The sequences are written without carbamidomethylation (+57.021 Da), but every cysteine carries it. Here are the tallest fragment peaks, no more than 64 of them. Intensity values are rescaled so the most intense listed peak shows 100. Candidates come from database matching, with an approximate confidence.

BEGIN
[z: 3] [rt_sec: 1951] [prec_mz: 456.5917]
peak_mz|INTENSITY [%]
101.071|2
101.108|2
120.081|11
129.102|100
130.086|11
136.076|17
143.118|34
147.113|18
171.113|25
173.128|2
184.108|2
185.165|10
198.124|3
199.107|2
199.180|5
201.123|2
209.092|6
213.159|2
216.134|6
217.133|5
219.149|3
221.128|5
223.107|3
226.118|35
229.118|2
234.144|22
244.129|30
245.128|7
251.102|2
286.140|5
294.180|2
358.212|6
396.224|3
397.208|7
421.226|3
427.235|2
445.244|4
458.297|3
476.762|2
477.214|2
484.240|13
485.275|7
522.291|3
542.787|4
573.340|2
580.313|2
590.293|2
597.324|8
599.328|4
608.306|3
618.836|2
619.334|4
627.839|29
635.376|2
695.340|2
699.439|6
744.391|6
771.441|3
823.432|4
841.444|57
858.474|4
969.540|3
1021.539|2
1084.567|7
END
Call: IGLDKPFLSYSK
Match confidence: 99%
Modifications: none
Calculated mass: 1366.7497 Da
Error: +2.6 ppm
Cleavages seen: 11 of 11
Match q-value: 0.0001
From protein: Acetate kinase (ackA, B5Y7W0)
Species: Coprothermobacter proteolyticus
Residues the ladder does not order: none
Labelled peaks: 147.113 = y1 +K | 234.144 = y2 +S | 397.208 = y3 +Y | 199.107 = y3(2+) | 484.240 = y4 +S | 597.324 = y5 +L | 744.391 = y6 +F | 841.444 = y7 +P | 421.226 = y7(2+) | 969.540 = y8 +K | 485.275 = y8(2+) | 1084.567 = y9 +D | 542.787 = y9(2+) | 599.328 = y10(2+) +L | 627.839 = y11(2+) +G | 171.113 = b2 +IG | 771.441 = b7 | 129.102 = y1-18 | 130.086 = y1-17 | 216.134 = y2-18 | 823.432 = y7-18 | 476.762 = y8-17(2+) | 618.836 = y11-18(2+) | 143.118 = a2 | 173.128 = int(LS-28) | 201.123 = int(LS) | 217.133 = int(PF-28) | 223.107 = int(SY-28) | 229.118 = int(LD) | 244.129 = int(DK) | 245.128 = int(PF) | 251.102 = int(SY) | 286.140 = int(GLD) | 358.212 = int(PFL) | 445.244 = int(PFLS) | 608.306 = int(PFLSY) | 695.340 = int(PFLSYS) | 101.108 = imm. K | 120.081 = imm. F | 136.076 = imm. Y

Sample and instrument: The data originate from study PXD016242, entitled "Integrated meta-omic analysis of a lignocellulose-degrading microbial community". Sample details: organism: SEM1b microbial consortium (Ruminiclostridium thermocellum, Coprothermobacter proteolyticus, Methanothermobacter thermautotrophicus and others); material: cells from culture; medium: spruce cellulose medium; time: 23 h. Digested with trypsin. The instrument in this experiment was Q Exactive; ions were fragmented by HCD.